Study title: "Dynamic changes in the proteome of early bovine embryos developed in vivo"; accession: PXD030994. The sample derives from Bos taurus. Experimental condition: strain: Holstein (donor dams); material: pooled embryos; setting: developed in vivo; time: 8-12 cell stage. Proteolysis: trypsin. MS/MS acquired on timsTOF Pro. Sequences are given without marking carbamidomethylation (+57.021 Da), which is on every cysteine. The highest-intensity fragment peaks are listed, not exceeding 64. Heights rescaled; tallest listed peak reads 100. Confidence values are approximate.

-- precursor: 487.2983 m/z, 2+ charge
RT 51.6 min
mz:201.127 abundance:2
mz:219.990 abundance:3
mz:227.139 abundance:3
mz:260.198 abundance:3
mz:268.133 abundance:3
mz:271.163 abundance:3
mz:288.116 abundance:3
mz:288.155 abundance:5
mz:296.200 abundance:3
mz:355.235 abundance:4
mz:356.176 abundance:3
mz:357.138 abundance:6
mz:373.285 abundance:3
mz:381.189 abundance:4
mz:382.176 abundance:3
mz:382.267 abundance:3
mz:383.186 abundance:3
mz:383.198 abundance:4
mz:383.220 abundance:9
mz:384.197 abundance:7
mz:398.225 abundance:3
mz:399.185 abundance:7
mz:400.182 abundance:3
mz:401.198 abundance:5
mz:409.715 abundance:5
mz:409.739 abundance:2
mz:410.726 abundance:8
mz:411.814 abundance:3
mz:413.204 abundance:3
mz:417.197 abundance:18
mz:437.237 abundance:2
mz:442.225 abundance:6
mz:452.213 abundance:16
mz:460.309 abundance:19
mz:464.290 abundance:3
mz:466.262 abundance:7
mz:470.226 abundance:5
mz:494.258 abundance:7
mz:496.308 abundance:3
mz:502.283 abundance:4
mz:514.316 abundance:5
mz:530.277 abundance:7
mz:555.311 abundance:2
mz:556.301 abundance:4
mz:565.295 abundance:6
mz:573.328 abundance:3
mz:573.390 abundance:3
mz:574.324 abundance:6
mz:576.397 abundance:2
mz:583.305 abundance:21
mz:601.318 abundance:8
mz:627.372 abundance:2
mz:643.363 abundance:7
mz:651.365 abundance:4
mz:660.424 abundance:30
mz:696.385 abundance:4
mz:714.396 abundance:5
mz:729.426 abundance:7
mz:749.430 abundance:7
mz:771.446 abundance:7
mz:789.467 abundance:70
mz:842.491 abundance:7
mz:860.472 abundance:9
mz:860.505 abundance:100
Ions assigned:
m/z 260.198: y2
m/z 373.285: y3
m/z 460.309: y4
m/z 573.390: y5
m/z 660.424: y6
m/z 789.467: y7
m/z 860.505: y8
m/z 401.198: b4
m/z 601.318: b6
m/z 714.396: b7
m/z 771.446: y7-H2O
m/z 842.491: y8-H2O
m/z 383.198: b4-H2O
m/z 583.305: b6-H2O
m/z 696.385: b7-H2O
m/z 288.116: int(AES)
m/z 288.155: int(SLS)
m/z 417.197: int(ESLS)
Assignment: IAESLSLLK [0.99]
Molecular formula: C44H80N10O14; Calculated monoisotopic mass: 972.5855 Da; Backbone bonds with an ion: 7 of 8; Protein's organism: Bos taurus